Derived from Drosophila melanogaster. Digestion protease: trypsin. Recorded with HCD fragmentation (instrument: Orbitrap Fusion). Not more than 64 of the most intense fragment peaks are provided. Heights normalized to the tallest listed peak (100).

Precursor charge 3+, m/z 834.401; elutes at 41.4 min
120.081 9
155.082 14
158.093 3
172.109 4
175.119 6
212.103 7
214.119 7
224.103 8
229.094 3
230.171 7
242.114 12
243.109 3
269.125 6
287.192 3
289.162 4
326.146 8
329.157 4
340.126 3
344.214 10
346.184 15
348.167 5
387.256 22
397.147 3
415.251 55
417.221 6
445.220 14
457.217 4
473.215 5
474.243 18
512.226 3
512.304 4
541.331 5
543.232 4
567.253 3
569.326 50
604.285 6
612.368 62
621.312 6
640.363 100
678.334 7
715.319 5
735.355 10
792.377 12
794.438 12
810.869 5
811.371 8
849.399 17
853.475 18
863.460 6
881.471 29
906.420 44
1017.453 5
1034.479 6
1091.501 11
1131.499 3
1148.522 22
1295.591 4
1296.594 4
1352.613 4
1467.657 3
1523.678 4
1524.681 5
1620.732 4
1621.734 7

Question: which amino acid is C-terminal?
Arginine, i.e. R.

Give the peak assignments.
175.12 (y1); 289.16 (y3); 346.18 (y4); 417.22 (y5); 474.24 (y6); 621.31 (y7); 678.33 (y8); 735.36 (y9); 792.38 (y10); 849.40 (y11); 906.42 (y12); 1034.48 (y13); 1091.50 (y14); 1148.52 (y15); 1295.59 (y16); 1352.61 (y17); 1523.68 (y20); 1620.73 (y21); 810.87 (y21^2); 287.19 (b1); 344.21 (b2); 415.25 (b3); 512.30 (b4); 569.33 (b5); 640.36 (b6); 794.44 (b8); 881.47 (b9); 158.09 (y1-NH3); 329.16 (y4-NH3); 457.22 (y6-NH3); 604.29 (y7-NH3); 1017.45 (y13-NH3); 1131.50 (y15-NH3); 863.46 (b9-H2O); 387.26 (a3); 541.33 (a5); 612.37 (a6); 853.48 (a9); 155.08 (internal-PG); 212.10 (internal-PGG); 224.10 (internal-PGS-H2O); 229.09 (internal-GGGG); 242.11 (internal-PGS); 243.11 (internal-GGQ); 269.13 (internal-PGGG); 326.15 (internal-PGGGG); 473.22 (internal-PGGGGF); 120.08 (imm(F)); 230.17 (intact tag); 811.37 (y21^2+i); 1296.59 (y16+i); 1524.68 (y20+i); 1621.73 (y21+i)

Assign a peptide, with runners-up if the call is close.
* [+229.1629]-GGAPGAPGSPGGGGFGGQGGGGGFGAGGGR [secure]